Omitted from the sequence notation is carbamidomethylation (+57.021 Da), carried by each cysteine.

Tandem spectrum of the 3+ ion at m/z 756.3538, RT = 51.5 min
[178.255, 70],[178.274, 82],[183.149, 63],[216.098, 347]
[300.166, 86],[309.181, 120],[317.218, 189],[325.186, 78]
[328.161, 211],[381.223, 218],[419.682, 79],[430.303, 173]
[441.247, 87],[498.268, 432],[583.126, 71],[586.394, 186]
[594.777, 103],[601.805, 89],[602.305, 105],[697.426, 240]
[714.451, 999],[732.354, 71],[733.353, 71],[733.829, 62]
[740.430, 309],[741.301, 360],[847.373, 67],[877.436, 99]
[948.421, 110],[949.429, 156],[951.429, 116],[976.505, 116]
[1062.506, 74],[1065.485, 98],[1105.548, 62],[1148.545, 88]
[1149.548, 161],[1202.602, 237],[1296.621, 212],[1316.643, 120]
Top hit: HCVSAGEPINPEVMEQWRK, 0.90
Modifications: only the fixed ones
Molecular formula: C97H151N29O30S2
Calculated monoisotopic mass: 2266.0623 Da
Error: -10.0 ppm
Bonds covered: 8 of 18
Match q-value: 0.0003
Observed mass: 2266.040 Da
Order not shown by the fragments: H1-E7, M14-E15, Q16-K19
Fragment ions:
[178.255, 70] none,[178.274, 82] none,[183.149, 63] none,[216.098, 347] int. SAG
[300.166, 86] none,[309.181, 120] y4^2,[317.218, 189] none,[325.186, 78] int. PIN
[328.161, 211] none,[381.223, 218] none,[419.682, 79] b8^2,[430.303, 173] none
[441.247, 87] none,[498.268, 432] none,[583.126, 71] none,[586.394, 186] none
[594.777, 103] none,[601.805, 89] y9^2,[602.305, 105] y9^2 13C,[697.426, 240] none
[714.451, 999] none,[732.354, 71] none,[733.353, 71] none,[733.829, 62] none
[740.430, 309] none,[741.301, 360] b7,[847.373, 67] none,[877.436, 99] y6
[948.421, 110] none,[949.429, 156] none,[951.429, 116] b9,[976.505, 116] y7
[1062.506, 74] none,[1065.485, 98] b10,[1105.548, 62] y8,[1148.545, 88] none
[1149.548, 161] none,[1202.602, 237] y9,[1296.621, 212] none,[1316.643, 120] y10

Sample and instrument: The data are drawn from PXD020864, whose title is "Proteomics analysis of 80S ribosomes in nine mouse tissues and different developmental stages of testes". The specimen is from Mus musculus. Experimental condition: material: kidney; time: adult; extract: 80S ribosome (monosome) proteins. Digestion of the proteins employed trypsin. The measurements used Orbitrap Fusion Lumos as the mass spectrometer and HCD for fragmentation.